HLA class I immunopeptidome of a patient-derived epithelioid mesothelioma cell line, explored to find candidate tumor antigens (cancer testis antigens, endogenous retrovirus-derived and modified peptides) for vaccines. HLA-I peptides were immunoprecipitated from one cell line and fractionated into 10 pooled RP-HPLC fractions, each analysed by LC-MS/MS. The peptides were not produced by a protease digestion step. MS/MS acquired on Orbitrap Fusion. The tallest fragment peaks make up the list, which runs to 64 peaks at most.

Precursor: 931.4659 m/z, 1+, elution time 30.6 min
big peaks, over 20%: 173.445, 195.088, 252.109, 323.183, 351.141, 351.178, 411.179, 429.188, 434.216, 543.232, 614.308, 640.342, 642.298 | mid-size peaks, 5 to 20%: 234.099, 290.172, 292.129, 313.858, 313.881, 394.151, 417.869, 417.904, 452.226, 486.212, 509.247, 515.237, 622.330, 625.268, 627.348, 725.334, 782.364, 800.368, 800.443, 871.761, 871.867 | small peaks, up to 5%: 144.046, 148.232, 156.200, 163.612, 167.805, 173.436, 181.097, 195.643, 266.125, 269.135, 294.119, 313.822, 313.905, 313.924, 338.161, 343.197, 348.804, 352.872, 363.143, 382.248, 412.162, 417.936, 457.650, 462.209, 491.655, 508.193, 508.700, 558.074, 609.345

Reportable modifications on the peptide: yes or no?
No.

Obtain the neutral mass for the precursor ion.
By the relation M = (m/z − 1.00728) × 1, M is 930.459 Da.

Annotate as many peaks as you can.
y3	290.172
y7	640.342
b2	292.129
b3	429.188
b4	486.212
b5	543.232
b6	642.298
b8	800.368
y7-H2O	622.330
b6-NH3	625.268
b7-H2O	725.334
b8-H2O	782.364
a5	515.237
a6	614.308
int HGG	252.109
int HGGV	351.178

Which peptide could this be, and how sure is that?
YQHGGVTGL
Est. probability: 99%

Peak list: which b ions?
b2, b3, b4, b5, b6 and b8.